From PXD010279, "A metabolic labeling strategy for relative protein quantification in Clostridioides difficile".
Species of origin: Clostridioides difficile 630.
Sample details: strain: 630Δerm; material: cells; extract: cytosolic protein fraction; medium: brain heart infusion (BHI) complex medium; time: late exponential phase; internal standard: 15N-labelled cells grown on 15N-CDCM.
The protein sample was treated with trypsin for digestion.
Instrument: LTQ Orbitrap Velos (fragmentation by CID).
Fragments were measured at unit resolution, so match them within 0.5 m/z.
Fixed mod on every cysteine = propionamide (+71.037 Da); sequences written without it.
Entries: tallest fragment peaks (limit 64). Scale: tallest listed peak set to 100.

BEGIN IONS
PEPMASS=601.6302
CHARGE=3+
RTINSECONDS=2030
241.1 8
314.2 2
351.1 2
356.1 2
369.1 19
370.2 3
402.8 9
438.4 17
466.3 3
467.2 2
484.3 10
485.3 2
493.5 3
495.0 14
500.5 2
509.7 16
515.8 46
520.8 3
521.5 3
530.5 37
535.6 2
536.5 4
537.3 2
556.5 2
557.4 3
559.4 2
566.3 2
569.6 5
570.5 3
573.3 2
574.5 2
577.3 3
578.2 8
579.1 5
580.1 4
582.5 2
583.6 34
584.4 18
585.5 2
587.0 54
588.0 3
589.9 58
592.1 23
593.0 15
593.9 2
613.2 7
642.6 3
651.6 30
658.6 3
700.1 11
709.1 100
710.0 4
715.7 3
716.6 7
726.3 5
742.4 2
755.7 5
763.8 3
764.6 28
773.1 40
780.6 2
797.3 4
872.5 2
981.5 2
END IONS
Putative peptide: EEQDELALASQNKAEK (99%)
Modifications: none; Chemical formula: C74H123N21O31; Precursor mass error: -0.3 ppm; Cleavages seen: 8 of 15; Protein's organism: Clostridioides difficile
Labelled peaks: 241.1 = b2-H2O, 369.1 = b3-H2O, 402.8 = y7(2+), 438.4 = y8(2+), 484.3 = b4-H2O, 485.3 = b4-H2O 13C, 495.0 = y9(2+), 515.8 = y14(3+), 530.5 = y10(2+), 578.2 = y11-H2O(2+) or y11-NH3(2+), 587.0 = y11(2+), 613.2 = b5-H2O, 651.6 = y12(2+), 709.1 = y13(2+), 726.3 = b6-H2O, 773.1 = y14(2+), 797.3 = b7-H2O, 981.5 = b9-H2O